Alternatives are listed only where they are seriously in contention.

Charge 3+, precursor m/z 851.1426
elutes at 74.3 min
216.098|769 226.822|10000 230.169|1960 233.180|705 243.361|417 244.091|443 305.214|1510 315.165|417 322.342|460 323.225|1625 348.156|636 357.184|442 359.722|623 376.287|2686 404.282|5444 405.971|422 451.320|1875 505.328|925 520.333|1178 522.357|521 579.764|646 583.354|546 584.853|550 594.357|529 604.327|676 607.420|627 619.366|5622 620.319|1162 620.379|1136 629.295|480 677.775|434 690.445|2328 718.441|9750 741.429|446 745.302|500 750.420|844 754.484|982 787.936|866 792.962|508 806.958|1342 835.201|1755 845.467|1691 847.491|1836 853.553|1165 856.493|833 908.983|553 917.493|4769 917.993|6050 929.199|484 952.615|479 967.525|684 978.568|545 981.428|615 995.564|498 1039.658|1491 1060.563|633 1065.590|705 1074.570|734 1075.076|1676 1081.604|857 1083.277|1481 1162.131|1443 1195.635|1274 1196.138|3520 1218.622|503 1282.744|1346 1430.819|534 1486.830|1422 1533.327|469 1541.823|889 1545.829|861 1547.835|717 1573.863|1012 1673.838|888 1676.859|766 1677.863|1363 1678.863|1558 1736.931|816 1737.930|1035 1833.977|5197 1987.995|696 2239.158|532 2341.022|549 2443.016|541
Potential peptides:
#1 (tmtpro)-VTNVPYSGFNESVVFK(tmtpro)R (prob. 99%)
Molecular formula: C105[13C]14H185N25[15N]4O32
Precursor mass error: -1.2 ppm
Explained intensity: 53%
Cleavages seen: 13 of 16
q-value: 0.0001
Protein's organism: Bdellovibrio bacteriovorus
Order taken from the database: G8-F9, S12-V13, K16-R17
Interpreted peaks: int TN (216.098), int NE (244.091), tag ion (305.214), int TNV (315.165), int PYS (348.156), a1 (376.287), b1 (404.282), b2 (505.328), y6^2 (520.333), y7^2 (584.853), y2 (607.420), b3 (619.366), a4 (690.445), b4 (718.441), y3 (754.484), precursor-17^3 (845.467), y4 (853.553), y13-17^2 (908.983), y13^2 (917.493), y13^2 iso1 (917.993), y6 (1039.658), b7 (1065.590), y16^2 (1074.570), y16^2 iso1 (1075.076), y8 (1282.744), y10 (1486.830), y11 (1573.863), y12 (1736.931), y12 iso1 (1737.930), y13 (1833.977)

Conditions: The sample was prepared from Bdellovibrio bacteriovorus HD100. The sample: strain: HD100 and K-12 MG1655; material: cell pellet; genotype: wild type; medium: Ca/HEPES buffer. Proteolysis was carried out with trypsin. Source instrument: Orbitrap Fusion Lumos.